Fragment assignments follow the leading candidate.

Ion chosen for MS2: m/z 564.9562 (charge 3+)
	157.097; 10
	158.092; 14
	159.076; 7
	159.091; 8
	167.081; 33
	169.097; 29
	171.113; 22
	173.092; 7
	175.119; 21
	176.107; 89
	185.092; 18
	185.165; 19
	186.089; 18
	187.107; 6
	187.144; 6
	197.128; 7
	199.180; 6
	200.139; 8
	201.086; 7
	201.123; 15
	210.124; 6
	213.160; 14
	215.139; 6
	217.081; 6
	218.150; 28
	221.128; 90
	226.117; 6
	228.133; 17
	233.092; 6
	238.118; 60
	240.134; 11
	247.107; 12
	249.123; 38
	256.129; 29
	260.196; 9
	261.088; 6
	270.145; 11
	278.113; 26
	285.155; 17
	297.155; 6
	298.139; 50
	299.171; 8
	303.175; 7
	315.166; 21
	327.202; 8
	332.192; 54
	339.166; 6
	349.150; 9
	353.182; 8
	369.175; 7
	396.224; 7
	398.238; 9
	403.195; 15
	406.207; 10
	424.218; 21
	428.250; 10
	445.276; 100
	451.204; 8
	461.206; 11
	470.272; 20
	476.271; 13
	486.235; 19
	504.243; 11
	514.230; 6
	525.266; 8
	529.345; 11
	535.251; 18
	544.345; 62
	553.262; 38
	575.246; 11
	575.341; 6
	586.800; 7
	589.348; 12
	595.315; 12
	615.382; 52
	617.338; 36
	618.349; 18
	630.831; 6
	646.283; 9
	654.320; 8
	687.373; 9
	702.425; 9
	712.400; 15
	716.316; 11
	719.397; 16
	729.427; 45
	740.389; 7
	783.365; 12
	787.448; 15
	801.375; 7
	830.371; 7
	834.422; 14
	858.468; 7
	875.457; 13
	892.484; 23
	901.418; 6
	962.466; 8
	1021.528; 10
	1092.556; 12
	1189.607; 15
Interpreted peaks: y2 (218.15) | y3 (332.19) | y4 (445.28) | y5 (544.35) | y6 (615.38) | y7 (729.43) | y8 (892.48) | y9 (1021.53) | y10 (1092.56) | y11 (1189.61) | y11++ (595.32) | y12++ (630.83) | b2 (249.12) | b5 (504.24) | b8 (801.38) | y2-H2O (200.14) | y2-NH3 (201.12) | y3-NH3 (315.17) | y4-NH3 (428.25) | y7-NH3 (712.40) | y8-NH3 (875.46) | y11-NH3++ (586.80) | b5-H2O (486.24) | b7-H2O (654.32) | b8-H2O (783.37) | a2 (221.13) | internal PSA-H2O (238.12) | internal APA (240.13) | internal PSA (256.13) | internal NAV (285.16) | internal PAE (298.14) | internal LNA (299.17) | internal VLN (327.20) | internal YNA (349.15) | internal PSAP (353.18) | internal APAE (369.18) | internal NAVL (398.24) | internal PSAPA (424.22) | internal PAEY (461.21) | internal PSAPAE (553.26) | internal PAEYN (575.25) | internal PAEYNA (646.28)
Leading candidate: FTPSAPAEYNAVLNAK (very strong)
Formula: C77H117N19O24
Error: -3.0 ppm
Intensity explained: 57%
From protein: Probable sugar-binding periplasmic protein (SPO1839, Q5LSC9)
Organism: Ruegeria pomeroyi

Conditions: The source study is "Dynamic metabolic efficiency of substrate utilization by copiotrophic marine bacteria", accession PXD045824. Species listed for the study: Alteromonas macleodii and Ruegeria pomeroyi DSS-3. Sample details: strain: DSS-3; material: cells; medium: acetate. Protease: trypsin. The data come from Orbitrap Fusion.